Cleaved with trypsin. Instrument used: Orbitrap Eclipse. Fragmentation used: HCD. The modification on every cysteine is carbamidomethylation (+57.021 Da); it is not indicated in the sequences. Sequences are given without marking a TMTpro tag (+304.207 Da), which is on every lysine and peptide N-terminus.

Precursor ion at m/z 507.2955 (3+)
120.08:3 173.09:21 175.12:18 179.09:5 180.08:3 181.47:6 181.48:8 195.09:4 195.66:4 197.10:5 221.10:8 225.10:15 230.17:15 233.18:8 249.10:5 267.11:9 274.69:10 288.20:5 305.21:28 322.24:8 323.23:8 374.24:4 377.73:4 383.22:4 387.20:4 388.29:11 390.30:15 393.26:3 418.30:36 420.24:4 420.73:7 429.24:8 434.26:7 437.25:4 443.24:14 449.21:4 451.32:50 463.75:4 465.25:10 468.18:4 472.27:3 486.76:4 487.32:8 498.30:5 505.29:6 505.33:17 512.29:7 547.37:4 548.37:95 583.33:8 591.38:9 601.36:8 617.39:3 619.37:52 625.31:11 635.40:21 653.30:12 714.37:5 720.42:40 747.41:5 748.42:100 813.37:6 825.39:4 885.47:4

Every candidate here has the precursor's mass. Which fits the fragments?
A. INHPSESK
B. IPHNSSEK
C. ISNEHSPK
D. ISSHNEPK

Candidate C.

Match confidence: almost certain
Annotated peaks: y1 +K (451.32) | y2 +P (548.37) | y2^2 (274.69) | y3 +S (635.40) | b1 +I (418.30) | b2 +S (505.33) | b3 +N (619.37) | b4 +E (748.42) | b5 +H (885.47) | b5^2 (443.24) | b6^2 +S (486.76) | y3-18 (617.39) | y4-18^2 (377.73) | b2-18 (487.32) | b3-18 (601.36) | a1 (390.30) | a3 (591.38) | a4 (720.42) | HS-28 internal (197.10) | HS internal (225.10) | EH-18 internal (249.10) | EH internal (267.11) | SNEH internal (468.18) | cleaved tag (305.21)